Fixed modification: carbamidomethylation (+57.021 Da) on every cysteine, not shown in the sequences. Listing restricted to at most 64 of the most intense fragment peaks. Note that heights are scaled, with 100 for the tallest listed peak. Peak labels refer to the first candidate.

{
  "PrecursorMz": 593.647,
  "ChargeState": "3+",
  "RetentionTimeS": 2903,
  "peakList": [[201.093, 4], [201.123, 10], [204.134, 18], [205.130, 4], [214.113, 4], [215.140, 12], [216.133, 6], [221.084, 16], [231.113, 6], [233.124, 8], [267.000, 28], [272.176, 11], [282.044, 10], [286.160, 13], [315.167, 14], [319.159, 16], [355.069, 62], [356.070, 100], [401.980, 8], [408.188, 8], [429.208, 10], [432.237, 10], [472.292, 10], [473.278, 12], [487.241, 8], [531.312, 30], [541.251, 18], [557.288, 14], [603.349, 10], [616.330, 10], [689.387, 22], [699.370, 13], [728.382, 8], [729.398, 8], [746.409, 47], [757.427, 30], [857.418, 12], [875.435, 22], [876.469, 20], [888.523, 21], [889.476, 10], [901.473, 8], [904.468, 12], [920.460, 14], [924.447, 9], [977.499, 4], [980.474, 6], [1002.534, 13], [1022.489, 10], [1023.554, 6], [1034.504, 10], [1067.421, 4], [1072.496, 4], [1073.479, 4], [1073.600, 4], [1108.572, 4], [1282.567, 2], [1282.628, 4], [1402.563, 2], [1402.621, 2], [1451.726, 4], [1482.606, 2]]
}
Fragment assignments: 204.134 y2 +GK, 319.159 y3 +D, 432.237 y4 +I, 531.312 y5 +V, 689.387 y7 +SA, 746.409 y8 +G, 875.435 y9 +E, 1282.628 y12 +PYF, 201.123 b2 +IS, 757.427 b7, 728.382 y8-H2O, 315.167 int(GSAV), 408.188 int(PYF)
Proposed peptide: ISKPAPYFEGSAVIDGK
P(correct): 99%
Mods: none
Elemental formula: C82H127N19O25
Share of listed intensity explained: 29%
Measured neutral mass: 1777.919 Da
Order taken from the database: I1-S2, K3-A5, P6-Y7, S11-A12, G16-K17

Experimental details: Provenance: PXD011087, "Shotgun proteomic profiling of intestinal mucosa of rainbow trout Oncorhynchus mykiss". The biological source of the sample is Oncorhynchus mykiss. The sample: material: posterior intestinal mucosa; treatment: Yersinia ruckeri biotype 2 (A7959-11) bath exposure; time: 3 days post exposure; extract: FASP tryptic digest. Proteolysis: trypsin. Data acquired on TripleTOF 5600.